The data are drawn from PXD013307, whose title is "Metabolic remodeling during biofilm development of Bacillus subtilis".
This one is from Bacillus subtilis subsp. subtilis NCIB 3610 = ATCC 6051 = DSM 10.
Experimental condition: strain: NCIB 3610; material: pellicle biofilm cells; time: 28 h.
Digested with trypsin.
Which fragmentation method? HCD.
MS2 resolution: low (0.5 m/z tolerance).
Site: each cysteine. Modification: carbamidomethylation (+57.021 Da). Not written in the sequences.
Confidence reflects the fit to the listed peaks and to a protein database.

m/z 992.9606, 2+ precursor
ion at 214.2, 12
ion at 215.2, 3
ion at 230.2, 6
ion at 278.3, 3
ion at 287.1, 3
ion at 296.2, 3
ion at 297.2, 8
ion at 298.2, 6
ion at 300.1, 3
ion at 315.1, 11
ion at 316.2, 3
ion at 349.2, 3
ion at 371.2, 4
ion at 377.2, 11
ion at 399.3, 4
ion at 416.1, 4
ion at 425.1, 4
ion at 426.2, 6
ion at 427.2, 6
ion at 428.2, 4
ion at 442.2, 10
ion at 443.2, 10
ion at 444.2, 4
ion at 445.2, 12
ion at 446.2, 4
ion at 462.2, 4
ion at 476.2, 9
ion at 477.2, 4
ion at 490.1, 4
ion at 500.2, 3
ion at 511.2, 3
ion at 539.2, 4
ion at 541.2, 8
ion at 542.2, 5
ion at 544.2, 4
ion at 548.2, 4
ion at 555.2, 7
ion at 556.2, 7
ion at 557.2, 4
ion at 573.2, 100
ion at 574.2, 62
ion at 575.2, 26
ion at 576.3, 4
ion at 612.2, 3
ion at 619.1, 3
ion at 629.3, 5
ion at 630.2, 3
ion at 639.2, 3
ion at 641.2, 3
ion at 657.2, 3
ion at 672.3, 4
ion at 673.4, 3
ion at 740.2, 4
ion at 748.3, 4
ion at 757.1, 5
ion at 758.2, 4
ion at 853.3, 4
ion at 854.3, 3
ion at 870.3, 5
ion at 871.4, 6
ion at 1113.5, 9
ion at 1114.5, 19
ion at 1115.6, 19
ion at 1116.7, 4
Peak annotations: 349.2 (a3); 377.2 (b3); 462.2 (a4); 490.1 (b4); 748.3 (b6)
Match: [Gln->pyro-Glu]-QQHIEEMESKVDEMIR - 0.90
Precursor error: +1.8 ppm | Share of listed intensity explained: 5% | Cleavages seen: 3 of 15 | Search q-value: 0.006 | Protein match: Ribonuclease Y (rny, O31774) | Residues: 123-138 | Taxon: Bacillus subtilis